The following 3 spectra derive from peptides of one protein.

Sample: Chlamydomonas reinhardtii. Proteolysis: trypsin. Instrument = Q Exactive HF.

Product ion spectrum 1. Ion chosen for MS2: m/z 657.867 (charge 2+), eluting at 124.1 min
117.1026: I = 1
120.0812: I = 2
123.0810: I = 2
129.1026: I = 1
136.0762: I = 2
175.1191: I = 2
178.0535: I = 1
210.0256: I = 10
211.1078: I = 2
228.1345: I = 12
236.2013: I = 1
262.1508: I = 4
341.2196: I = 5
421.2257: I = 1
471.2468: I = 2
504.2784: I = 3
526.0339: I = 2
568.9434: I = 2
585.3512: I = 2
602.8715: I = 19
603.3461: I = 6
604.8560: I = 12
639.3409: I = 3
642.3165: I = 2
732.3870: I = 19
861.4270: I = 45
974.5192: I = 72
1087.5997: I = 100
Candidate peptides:
1) VQLLEEVLESR	99%
Assigned peaks:
175.1191 y1 +R
262.1508 y2 +S
504.2784 y4 +LE
603.3461 y5 +V
732.3870 y6 +E
861.4270 y7 +E
974.5192 y8 +L
1087.5997 y9 +L
228.1345 b2 +VQ
341.2196 b3 +L
211.1078 b2-17
471.2468 int. LEEV

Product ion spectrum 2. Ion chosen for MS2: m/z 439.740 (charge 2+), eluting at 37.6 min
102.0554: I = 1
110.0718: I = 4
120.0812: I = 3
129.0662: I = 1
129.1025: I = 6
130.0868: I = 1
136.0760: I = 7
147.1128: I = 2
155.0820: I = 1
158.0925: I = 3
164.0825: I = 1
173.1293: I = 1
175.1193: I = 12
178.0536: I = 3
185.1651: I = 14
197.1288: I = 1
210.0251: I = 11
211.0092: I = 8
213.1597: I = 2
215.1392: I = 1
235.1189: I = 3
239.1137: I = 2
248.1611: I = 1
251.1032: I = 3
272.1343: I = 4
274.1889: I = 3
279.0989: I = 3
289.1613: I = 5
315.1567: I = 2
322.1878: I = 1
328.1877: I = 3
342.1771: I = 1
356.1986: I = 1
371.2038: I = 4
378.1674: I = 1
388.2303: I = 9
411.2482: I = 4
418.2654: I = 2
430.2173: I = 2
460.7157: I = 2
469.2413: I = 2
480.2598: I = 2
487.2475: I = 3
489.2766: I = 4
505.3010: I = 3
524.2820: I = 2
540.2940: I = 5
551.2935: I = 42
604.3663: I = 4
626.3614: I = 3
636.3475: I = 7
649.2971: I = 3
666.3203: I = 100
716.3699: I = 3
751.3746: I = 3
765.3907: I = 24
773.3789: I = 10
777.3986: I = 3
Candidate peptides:
1) LVDYVGGR	99%
Assigned peaks:
175.1193 y1 +R
289.1613 y3 +GG
388.2303 y4 +V
551.2935 y5 +Y
666.3203 y6 +D
765.3907 y7 +V
213.1597 b2 +LV
328.1877 b3 +D
158.0925 y1-17
272.1343 y3-17
371.2038 y4-17
649.2971 y6-17
185.1651 a2
251.1032 int. DY-28
279.0989 int. DY
378.1674 int. VDY
136.0760 Imm-Y

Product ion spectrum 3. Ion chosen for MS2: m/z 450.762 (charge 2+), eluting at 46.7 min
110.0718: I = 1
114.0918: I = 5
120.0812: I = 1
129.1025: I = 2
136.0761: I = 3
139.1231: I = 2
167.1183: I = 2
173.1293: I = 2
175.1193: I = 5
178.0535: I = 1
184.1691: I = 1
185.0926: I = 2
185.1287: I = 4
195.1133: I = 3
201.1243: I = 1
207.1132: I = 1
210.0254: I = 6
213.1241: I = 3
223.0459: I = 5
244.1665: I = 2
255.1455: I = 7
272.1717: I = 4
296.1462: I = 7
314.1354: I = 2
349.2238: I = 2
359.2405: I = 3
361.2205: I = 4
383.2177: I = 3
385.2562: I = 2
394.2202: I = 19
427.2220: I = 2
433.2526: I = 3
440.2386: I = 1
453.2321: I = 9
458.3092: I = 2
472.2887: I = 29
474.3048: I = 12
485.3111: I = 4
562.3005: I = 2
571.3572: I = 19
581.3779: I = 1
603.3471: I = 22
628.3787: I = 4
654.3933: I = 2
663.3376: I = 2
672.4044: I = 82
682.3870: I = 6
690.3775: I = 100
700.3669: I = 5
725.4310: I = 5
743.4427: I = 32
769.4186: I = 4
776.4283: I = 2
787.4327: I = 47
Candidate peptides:
1) IPSELSVR	99%
Assigned peaks:
175.1193 y1 +R
361.2205 y3 +SV
474.3048 y4 +L
603.3471 y5 +E
690.3775 y6 +S
787.4327 y7 +P
394.2202 y7^2
427.2220 b4
769.4186 y7-18
173.1293 int. LS-28
185.0926 int. PS
201.1243 int. LS
314.1354 int. PSE

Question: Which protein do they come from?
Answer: Uncharacterized protein (CHLRE_05g242858v5, A0A2K3DSE3).